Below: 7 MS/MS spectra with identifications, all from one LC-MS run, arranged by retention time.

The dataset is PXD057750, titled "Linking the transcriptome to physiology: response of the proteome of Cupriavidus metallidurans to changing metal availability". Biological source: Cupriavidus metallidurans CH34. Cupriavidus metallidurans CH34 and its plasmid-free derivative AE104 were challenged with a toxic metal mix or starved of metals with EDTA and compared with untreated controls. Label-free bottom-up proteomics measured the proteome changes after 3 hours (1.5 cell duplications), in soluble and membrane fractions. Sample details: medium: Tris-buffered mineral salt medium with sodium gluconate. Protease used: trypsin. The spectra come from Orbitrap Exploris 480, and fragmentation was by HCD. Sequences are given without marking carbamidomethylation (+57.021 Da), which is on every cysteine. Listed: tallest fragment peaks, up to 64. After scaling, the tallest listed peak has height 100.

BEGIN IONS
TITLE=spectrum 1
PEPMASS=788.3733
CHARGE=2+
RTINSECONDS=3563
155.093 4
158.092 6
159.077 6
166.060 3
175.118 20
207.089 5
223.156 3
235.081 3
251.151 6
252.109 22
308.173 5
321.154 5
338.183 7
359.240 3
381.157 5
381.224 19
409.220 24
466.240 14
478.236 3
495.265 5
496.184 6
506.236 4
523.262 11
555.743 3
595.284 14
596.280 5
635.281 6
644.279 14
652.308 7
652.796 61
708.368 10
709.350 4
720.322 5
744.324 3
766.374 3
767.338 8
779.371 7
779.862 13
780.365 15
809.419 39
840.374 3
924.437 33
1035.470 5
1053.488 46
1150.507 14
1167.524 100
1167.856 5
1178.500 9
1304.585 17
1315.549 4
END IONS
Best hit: TGIHNEDTIEQYR - 99%
Identified fragments: 1167.524 = y9; 652.796 = y10²⁺; 1053.488 = y8; 809.419 = y6; 924.437 = y7; 409.220 = b4; 252.109 = int(HN); 175.118 = y1; 381.224 = a4; 1304.585 = y10; 780.365 = precursor-NH3²⁺ M+1; 595.284 = y4; 1150.507 = y9-NH3; 466.240 = y3; 644.279 = y10-NH3²⁺; 779.862 = precursor-NH3²⁺; 523.262 = b5; 708.368 = y5; 767.338 = b7; 652.308 = b6; 779.371 = precursor-H2O²⁺; 338.183 = y2; 251.151 = int(IH); 158.092 = y1-NH3; 159.077 = b2; 635.281 = b6-NH3; 495.265 = a5; 321.154 = y2-NH3; 1035.470 = y8-H2O; 308.173 = int(GIH); 709.350 = y11²⁺; 506.236 = b5-NH3; 223.156 = int(IH-CO)

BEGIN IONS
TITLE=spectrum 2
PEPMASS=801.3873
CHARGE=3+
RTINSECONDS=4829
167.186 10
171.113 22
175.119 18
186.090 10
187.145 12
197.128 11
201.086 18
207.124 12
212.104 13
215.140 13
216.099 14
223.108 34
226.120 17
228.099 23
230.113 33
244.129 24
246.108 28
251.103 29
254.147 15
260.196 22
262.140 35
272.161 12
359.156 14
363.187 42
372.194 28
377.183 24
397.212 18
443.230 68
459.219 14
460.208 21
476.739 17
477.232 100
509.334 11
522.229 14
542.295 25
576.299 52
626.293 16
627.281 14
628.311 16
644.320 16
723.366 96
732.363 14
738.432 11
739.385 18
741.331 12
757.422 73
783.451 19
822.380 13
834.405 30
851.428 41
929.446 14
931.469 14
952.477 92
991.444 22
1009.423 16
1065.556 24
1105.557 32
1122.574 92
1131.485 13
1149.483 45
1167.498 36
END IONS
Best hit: SASYDN(+0.98)KGGAGGTIGLTQFVNTDK - 90%
Identified fragments: 477.232 = y4; 723.366 = y6; 952.477 = y8; 1122.574 = y10; 576.299 = y5; 1149.483 = b13-H2O; 363.187 = y3; 851.428 = y7; 1167.498 = b13; 262.140 = y2; 223.108 = int(SY-CO); 230.113 = y4-H2O²⁺; 1105.557 = y10-NH3; 834.405 = y7-NH3; 251.103 = int(SY); 246.108 = b3; 244.129 = y2-H2O; 377.183 = int(TQF); 1065.556 = y9; 228.099 = b3-H2O; 171.113 = int(IG); 460.208 = y4-NH3; 476.739 = y8²⁺; 1009.423 = b11; 931.469 = y19-NH3²⁺; 359.156 = int(DN(+0.98)K); 216.099 = int(NT); 459.219 = y4-H2O; 215.140 = int(TI); 187.145 = int(TI-CO); 272.161 = int(GTI); 197.128 = int(TI-H2O)

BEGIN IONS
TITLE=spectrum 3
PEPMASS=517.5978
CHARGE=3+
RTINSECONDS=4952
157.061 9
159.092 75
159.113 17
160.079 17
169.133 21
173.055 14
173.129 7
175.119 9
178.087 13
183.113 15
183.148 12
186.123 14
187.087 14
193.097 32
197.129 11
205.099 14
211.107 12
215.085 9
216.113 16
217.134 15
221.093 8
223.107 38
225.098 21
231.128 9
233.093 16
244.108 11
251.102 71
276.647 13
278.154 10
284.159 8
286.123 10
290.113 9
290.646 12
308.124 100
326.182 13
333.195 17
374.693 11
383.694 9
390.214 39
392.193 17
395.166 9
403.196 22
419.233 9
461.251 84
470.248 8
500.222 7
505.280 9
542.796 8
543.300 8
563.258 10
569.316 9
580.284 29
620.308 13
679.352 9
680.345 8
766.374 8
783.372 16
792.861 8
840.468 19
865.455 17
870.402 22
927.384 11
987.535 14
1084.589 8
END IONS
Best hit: MTAYPFGTLVTHGR - 90%
Identified fragments: 840.468 = y8; 233.093 = b2; 987.535 = y9; 205.099 = a2; 276.647 = y5-NH3²⁺; 286.123 = b3-H2O; 175.119 = y1; 569.316 = y5; 215.085 = b2-H2O; 470.248 = y4; 543.300 = y10²⁺ M+1; 542.796 = y10²⁺; 1084.589 = y10

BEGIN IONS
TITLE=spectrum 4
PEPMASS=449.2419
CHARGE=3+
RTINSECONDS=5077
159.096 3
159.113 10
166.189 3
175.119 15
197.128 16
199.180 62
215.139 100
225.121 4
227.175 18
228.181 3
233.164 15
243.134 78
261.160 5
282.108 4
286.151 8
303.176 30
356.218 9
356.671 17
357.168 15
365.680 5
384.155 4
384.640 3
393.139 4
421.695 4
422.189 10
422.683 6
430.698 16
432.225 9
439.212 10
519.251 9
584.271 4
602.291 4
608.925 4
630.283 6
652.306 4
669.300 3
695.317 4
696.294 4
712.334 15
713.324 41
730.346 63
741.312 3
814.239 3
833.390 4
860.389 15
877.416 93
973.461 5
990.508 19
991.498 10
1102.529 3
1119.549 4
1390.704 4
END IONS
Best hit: ILEIFQT(-18.01)SEQR - 90%
Identified fragments: 215.139 = int(LE-CO); 877.416 = y7; 243.134 = int(LE); 730.346 = y6; 199.180 = a2; 713.324 = y6-NH3; 303.176 = y2; 990.508 = y8; 227.175 = b2; 356.671 = y6-H2O²⁺; 430.698 = y7-NH3²⁺; 860.389 = y7-NH3; 175.119 = y1; 357.168 = y6-NH3²⁺; 712.334 = y6-H2O; 233.164 = int(IF-CO); 439.212 = y7²⁺; 432.225 = y3; 356.218 = b3; 519.251 = y4; 286.151 = y2-NH3; 261.160 = int(IF); 365.680 = y6²⁺; 973.461 = y8-NH3; 225.121 = int(LE-H2O); 1119.549 = y9; 602.291 = y5; 584.271 = y5-H2O; 1102.529 = y9-NH3

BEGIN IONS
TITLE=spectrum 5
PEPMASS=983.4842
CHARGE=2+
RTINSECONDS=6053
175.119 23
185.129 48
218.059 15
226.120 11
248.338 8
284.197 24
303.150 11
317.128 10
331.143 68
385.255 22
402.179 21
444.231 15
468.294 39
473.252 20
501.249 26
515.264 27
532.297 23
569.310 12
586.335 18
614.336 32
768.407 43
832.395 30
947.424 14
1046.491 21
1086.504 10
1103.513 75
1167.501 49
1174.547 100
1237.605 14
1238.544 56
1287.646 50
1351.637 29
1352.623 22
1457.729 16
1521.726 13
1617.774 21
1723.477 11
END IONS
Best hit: IAVCGLIAGYDGQDM(+15.99)PIR with an M+1 precursor - 99%
Identified fragments: 1174.547 = y11-CH4SO; 1103.513 = y10-CH4SO; 331.143 = int(AVC); 1238.544 = y11; 1167.501 = y10; 185.129 = b2; 468.294 = y4-CH4SO; 614.336 = b6; 832.395 = y7; 1351.637 = y12; 515.264 = y4-NH3; 501.249 = b5; 284.197 = b3; 175.119 = y1; 532.297 = y4; 385.255 = y3; 1046.491 = y9-CH4SO; 1617.774 = y15-CH4SO; 473.252 = a5; 586.335 = a6; 1457.729 = y14-CH4SO; 218.059 = int(CG); 444.231 = b4; 947.424 = y8; 1521.726 = y14; 317.128 = int(VCG)

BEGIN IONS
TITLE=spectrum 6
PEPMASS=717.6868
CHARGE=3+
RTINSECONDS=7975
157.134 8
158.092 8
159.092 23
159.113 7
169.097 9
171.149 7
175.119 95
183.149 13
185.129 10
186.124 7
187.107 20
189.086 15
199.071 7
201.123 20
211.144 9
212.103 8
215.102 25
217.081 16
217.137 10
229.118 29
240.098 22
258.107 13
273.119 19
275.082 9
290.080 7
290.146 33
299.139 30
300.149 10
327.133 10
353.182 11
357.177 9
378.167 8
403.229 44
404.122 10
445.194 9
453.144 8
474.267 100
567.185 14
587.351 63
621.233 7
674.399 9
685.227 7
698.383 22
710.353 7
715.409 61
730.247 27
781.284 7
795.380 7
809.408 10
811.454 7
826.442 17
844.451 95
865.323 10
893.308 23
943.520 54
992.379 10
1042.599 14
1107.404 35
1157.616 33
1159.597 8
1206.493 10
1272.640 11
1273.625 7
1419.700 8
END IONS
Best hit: DTLDVWFDSGTTHWTVIR with an M+2 precursor - 90%
Identified fragments: 175.119 = y1; 1157.616 = y10; 159.092 = immonium W; 217.081 = b2; 189.086 = a2; 1272.640 = y11; 445.194 = b4; 674.399 = y5; 158.092 = y1-NH3; 1419.700 = y12; 199.071 = b2-H2O; 710.353 = y12²⁺; 811.454 = y6

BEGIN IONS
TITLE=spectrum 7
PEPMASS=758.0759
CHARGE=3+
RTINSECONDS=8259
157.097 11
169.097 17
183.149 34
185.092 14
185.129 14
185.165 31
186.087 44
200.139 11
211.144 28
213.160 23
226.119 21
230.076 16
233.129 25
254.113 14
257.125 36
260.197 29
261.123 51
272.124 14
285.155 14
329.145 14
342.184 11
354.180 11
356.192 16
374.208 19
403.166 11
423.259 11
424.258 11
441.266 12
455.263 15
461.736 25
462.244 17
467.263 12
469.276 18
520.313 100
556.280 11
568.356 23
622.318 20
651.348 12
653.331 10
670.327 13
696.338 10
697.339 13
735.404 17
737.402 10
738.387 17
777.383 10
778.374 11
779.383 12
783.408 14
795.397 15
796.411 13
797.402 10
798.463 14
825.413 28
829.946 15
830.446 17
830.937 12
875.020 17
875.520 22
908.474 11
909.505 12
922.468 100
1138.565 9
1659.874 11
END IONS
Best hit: VLAGQVPIMVDNLPSSMPYIK - 99%
Identified fragments: 922.468 = y8; 520.313 = y4; 257.125 = int(AGQ); 185.165 = a2; 260.197 = y2; 825.413 = y7; 461.736 = y8²⁺; 568.356 = b6; 213.160 = b2; 374.208 = int(PYI); 469.276 = b5; 738.387 = y6; 356.192 = int(AGQV); 795.397 = y14-H2O²⁺; 329.145 = int(VDN); 285.155 = int(GQV); 254.113 = int(PSS-H2O); 272.124 = int(PSS); 651.348 = y5; 909.505 = b9; 556.280 = int(PIMVD); 403.166 = int(PSSM); 342.184 = int(PIM); 423.259 = y3